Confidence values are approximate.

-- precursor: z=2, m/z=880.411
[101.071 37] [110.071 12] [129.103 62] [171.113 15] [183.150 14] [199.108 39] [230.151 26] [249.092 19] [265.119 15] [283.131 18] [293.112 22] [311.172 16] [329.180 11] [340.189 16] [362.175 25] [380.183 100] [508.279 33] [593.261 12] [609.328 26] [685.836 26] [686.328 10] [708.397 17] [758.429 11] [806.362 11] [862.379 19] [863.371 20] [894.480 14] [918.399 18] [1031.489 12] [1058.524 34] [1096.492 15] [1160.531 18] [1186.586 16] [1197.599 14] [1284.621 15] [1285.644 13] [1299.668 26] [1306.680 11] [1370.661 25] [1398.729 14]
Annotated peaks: y2+ (283.131) | y3+ (380.183) | y4+ (508.279) | y5+ (609.328) | y6+ (708.397) | y7+ (894.480) | y10+ (1197.599) | y11+ (1284.621) | b3+ (329.180) | y2-H2O+ (265.119) | y3-H2O+ (362.175) | b3-H2O+ (311.172) | immonium Q (101.071)
ID: LSQM[Oxidation]SSTDWVTKPTY
Certainty: secure
Elemental formula: C77H118N18O27S | Calculated monoisotopic mass: 1758.8135 Da | Matched intensity: 39% | Cleavages seen: 9 of 14 | Species: Saccharomyces cerevisiae | Observed mass: 1758.807 Da | Order taken from the database: L1-Q3, S6-D8, T14-Y15

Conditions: Sample source (organism): Saccharomyces cerevisiae. The study screens AMPylated (and phosphorylated) proteins in yeast mitochondria from wild-type cells and cells lacking the SelO-family AMPylase Fmp40. Percoll-purified mitochondria from both strains were analysed label-free, alongside Trx3-myc pull-downs from both backgrounds. A role for Atp16 serine 29 modification in ATP synthase coupling was then tested with point mutants. Sample details: material: mitochondria; method: Orbitrap Exploris 480, DDA positive mode. Enzymatic digestion was performed using trypsin.